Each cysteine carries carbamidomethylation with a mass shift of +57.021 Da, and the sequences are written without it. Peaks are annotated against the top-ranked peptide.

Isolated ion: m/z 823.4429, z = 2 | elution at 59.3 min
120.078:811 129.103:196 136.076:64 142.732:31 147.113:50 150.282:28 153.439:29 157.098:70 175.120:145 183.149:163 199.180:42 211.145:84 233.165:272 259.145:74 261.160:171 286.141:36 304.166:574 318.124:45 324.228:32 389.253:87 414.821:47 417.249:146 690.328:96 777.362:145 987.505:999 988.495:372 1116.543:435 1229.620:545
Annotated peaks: 987.505 [y9] | 304.166 [b3] | 1229.620 [y11] | 1116.543 [y10] | 233.165 [int(FI-CO)] | 129.103 [a2] | 261.160 [int(FI)] | 183.149 [int(PI-CO)] | 417.249 [b4] | 175.120 [y1] | 777.362 [y7] | 690.328 [y6] | 389.253 [a4] | 211.145 [int(PI)] | 157.098 [b2] | 318.124 [y2-NH3]
Likeliest peptide: GVFIIEPISGNLACR
ID confidence: firm
Runners-up: n/a
PTMs: only the fixed ones
Theoretical neutral mass: 1644.8658 Da
Mass error: +3.3 ppm
Neutral mass: 1644.871 Da
Residues the ladder does not order: G1-V2, P7-I8, G10-C14

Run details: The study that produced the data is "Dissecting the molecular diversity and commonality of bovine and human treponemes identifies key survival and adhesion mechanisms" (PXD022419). Sample details: organism: Treponema pedis; material: cell pellet. The proteins had been digested by trypsin. Instrument: Q Exactive.